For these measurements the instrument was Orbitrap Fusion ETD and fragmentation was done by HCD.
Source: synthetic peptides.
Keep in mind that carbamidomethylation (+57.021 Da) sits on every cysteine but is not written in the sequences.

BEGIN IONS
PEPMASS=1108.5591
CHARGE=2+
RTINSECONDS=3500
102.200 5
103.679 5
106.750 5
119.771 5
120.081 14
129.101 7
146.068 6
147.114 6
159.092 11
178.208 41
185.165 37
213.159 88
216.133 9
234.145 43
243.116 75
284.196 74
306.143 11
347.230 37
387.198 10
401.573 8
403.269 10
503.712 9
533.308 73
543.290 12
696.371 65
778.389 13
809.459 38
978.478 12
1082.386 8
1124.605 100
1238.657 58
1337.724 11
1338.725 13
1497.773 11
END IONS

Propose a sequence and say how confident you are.
- VLAFSNSCVNPFALYWLSK | probable, 90%

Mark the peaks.
147.114 [y1] | 234.145 [y2] | 347.230 [y3] | 533.308 [y4] | 696.371 [y5] | 809.459 [y6] | 1124.605 [y9] | 1238.657 [y10] | 1337.724 [y11] | 1497.773 [y12] | 213.159 [b2] | 284.196 [b3] | 978.478 [b9] | 129.101 [y1-H2O] | 216.133 [y2-H2O] | 185.165 [a2] | 306.143 [internal AFS] | 387.198 [internal WLS] | 778.389 [internal PFALYW] | 120.081 [F immonium] | 159.092 [W immonium] | 1338.725 [y11 isotope]

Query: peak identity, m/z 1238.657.
That peak, m/z 1238.657, is y10: the last 10 residues (NPFALYWLSK), charge 1+.